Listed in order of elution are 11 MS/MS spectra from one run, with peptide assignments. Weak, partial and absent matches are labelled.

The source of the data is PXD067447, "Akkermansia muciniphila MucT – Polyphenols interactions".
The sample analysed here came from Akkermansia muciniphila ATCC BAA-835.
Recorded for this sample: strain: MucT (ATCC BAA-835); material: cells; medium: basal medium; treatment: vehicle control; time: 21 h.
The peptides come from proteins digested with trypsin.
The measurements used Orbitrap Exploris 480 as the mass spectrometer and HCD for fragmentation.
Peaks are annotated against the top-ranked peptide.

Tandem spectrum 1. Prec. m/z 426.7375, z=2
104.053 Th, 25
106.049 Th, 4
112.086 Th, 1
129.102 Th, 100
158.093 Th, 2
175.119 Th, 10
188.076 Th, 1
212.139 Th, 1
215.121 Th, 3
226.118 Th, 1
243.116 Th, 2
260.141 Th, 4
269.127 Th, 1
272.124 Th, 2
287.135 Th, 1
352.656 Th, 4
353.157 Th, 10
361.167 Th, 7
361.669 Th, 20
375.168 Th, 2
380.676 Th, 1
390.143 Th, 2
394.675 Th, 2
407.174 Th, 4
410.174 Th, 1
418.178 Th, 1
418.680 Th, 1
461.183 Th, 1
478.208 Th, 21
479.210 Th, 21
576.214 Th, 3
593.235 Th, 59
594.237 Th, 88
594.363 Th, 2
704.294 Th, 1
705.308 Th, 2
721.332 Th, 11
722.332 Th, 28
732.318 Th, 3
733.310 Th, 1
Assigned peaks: no ion series assigned
Likeliest peptide: no confident match
Measured neutral mass: 851.460 Da
Part of the spectrum fits: MKDACER, 2+, precursor 426.69. Ions: 175.119 [y1]; 260.141 [b2]; 375.168 [b3]; 407.174 [y3]; 478.208 [y4]; 593.235 [y5]; 721.332 [y6]

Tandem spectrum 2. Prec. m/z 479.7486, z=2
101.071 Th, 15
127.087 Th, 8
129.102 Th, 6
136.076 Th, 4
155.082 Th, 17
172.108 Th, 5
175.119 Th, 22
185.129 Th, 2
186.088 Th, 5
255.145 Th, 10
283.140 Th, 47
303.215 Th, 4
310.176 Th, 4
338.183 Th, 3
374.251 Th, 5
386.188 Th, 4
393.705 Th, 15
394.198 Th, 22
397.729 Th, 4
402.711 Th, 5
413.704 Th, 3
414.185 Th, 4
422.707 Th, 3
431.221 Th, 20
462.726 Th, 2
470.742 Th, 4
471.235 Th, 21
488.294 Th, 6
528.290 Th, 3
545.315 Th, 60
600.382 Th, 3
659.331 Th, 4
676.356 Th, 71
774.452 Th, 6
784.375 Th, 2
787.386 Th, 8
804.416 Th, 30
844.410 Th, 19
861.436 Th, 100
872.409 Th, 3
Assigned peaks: no ion series assigned
Likeliest peptide: not identified
Measured neutral mass: 957.483 Da

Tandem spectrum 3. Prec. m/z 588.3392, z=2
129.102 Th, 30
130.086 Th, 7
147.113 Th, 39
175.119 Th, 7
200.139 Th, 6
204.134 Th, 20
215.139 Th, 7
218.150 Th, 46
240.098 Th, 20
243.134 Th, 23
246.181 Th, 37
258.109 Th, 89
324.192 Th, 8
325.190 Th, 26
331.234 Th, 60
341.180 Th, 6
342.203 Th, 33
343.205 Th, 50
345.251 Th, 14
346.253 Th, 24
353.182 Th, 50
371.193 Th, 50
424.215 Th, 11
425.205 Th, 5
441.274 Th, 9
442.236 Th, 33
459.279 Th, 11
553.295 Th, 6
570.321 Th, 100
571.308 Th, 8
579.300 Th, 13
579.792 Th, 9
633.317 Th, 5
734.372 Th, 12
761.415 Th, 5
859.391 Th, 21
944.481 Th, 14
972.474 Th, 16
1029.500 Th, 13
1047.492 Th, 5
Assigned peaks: 147.113 [y1 +K]; 633.317 [y6]; 761.415 [y7 +K]; 129.102 [y1-H2O]; 130.086 [y1-NH3]
Likeliest peptide: STLLKAGEQTK
Confidence in the match: about even
Measured neutral mass: 1174.664 Da

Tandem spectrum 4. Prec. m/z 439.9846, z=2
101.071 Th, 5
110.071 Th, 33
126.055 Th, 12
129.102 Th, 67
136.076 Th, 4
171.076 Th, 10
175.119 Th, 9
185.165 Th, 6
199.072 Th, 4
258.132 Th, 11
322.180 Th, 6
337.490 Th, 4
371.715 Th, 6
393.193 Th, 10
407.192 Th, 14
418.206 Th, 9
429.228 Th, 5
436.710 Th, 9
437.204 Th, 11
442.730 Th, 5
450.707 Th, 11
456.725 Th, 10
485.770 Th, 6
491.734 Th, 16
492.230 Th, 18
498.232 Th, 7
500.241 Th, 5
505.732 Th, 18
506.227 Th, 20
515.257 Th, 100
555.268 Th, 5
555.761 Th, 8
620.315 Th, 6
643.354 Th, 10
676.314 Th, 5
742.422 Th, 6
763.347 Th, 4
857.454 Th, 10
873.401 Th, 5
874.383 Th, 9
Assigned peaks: no ion series assigned
Likeliest peptide: unknown
Measured neutral mass: 877.955 Da

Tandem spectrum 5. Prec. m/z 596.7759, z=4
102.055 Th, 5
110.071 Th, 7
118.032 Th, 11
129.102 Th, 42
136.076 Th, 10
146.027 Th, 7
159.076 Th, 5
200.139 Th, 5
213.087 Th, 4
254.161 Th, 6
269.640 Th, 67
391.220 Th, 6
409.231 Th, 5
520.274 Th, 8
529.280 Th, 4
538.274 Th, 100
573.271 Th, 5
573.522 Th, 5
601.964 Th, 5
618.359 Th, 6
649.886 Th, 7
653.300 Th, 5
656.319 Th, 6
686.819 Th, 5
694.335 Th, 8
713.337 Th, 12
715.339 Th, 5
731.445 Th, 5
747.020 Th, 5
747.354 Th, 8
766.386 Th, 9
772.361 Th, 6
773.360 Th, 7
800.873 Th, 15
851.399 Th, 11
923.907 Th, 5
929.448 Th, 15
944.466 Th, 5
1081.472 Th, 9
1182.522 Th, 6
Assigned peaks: 538.274 [y4]; 269.640 [y4++]; 653.300 [y5 +D]; 766.386 [y6 +I]; 929.448 [y7 +Y]; 529.280 [y8++ +K]; 601.964 [y15+++]; 656.319 [y16+++ +Y]; 694.335 [y17+++ +N]; 713.337 [y18+++ +G]; 747.020 [y19+++ +T]; 146.027 [b1 +[Acetyl]-C]; 923.907 [b16++]; 520.274 [y8-H2O++]; 118.032 [a1]; 159.076 [internal TG]; 200.139 [internal AK]; 213.087 [internal DP]; 254.161 [internal PR]; 391.220 [internal PRH]; 102.055 [immonium E]; 110.071 [immonium H]; 136.076 [immonium Y]; 747.354 [y19+++ M+1]
Likeliest peptide: [Acetyl]-CTGNYGRFDEAAKYIDPRHE
Confidence in the match: more likely than not
Other contenders: CTGNYGRFDEAAK[Acetyl]YIDPRHE (less likely)
Too few site-determining ions to place the modification firmly.
Measured neutral mass: 2383.074 Da

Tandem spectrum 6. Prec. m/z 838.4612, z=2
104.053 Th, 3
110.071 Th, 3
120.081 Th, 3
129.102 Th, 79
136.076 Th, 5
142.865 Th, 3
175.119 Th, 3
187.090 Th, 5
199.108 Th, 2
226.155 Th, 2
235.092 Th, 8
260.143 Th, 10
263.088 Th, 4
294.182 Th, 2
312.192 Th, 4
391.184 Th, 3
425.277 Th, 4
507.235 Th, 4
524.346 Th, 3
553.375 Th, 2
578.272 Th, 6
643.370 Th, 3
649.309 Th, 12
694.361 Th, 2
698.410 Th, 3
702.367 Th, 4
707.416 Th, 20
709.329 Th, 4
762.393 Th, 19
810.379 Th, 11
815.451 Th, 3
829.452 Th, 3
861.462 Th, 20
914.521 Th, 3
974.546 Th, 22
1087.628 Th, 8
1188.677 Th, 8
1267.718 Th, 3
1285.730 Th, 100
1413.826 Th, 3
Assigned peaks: no ion series assigned
Likeliest peptide: unassigned
Measured neutral mass: 1674.908 Da

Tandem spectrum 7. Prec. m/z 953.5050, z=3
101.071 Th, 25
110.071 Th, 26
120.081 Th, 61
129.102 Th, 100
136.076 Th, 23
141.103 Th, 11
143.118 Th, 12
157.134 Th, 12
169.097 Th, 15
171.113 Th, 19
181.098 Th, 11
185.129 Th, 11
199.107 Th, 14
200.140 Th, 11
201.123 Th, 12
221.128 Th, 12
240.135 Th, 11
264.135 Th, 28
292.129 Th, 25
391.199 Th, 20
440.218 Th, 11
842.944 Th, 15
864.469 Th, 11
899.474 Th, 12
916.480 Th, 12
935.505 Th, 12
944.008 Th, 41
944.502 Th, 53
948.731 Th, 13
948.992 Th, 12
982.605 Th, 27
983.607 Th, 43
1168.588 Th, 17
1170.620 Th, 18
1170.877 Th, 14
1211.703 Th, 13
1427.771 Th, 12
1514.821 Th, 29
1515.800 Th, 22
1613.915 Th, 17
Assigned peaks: no ion series assigned
Likeliest peptide: none found
Measured neutral mass: 2857.493 Da

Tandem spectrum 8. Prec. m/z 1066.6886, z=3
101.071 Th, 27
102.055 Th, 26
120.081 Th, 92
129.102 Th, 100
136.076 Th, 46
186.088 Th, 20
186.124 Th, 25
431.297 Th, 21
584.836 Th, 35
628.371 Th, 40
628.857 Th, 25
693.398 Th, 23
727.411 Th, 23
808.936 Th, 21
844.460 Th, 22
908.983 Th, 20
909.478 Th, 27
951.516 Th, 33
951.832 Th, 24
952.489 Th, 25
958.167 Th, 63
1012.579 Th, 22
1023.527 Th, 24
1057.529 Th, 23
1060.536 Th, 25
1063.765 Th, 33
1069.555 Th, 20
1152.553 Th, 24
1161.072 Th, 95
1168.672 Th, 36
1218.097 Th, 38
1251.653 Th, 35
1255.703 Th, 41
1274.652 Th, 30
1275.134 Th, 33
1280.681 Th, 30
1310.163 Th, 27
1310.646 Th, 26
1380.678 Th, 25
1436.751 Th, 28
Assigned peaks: no ion series assigned
Likeliest peptide: no reliable match
Measured neutral mass: 3197.044 Da

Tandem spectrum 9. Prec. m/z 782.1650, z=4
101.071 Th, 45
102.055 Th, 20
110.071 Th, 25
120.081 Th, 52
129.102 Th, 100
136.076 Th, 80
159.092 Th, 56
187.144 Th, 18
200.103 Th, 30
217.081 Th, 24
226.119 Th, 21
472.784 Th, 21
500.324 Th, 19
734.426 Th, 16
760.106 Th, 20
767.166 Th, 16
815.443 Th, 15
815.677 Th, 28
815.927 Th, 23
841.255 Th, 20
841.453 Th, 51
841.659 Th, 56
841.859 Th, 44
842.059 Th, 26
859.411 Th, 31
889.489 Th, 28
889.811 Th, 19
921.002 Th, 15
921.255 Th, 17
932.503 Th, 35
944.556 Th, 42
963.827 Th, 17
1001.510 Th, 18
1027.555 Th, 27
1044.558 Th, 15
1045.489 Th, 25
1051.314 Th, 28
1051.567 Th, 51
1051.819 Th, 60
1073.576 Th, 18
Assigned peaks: no ion series assigned
Likeliest peptide: unidentified
Measured neutral mass: 3124.631 Da

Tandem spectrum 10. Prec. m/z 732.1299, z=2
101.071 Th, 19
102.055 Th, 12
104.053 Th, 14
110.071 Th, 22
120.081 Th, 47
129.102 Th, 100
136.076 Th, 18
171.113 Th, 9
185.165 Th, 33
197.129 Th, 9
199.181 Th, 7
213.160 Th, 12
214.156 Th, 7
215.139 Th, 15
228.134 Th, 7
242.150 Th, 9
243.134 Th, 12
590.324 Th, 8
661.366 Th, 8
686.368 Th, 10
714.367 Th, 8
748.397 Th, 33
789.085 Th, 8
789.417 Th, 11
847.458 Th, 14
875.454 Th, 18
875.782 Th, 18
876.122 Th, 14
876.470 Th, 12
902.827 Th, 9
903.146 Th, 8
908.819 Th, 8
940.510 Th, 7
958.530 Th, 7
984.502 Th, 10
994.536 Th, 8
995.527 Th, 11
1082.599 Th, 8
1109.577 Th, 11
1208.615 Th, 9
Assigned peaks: no ion series assigned
Likeliest peptide: no reliable match
Measured neutral mass: 1462.245 Da

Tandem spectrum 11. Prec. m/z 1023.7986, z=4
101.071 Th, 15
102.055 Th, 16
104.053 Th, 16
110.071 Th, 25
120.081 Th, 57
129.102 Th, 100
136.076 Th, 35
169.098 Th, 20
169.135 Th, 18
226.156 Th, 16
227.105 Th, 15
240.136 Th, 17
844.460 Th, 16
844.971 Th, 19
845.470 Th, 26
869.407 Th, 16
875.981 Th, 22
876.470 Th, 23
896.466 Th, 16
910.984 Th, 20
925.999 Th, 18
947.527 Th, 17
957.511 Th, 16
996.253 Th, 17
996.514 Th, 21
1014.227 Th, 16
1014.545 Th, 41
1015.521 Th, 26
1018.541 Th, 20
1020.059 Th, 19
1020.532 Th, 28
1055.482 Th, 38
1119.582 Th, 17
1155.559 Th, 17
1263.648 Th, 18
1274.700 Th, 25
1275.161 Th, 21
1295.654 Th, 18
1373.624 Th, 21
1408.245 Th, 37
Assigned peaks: no ion series assigned
Likeliest peptide: none found
Measured neutral mass: 4091.165 Da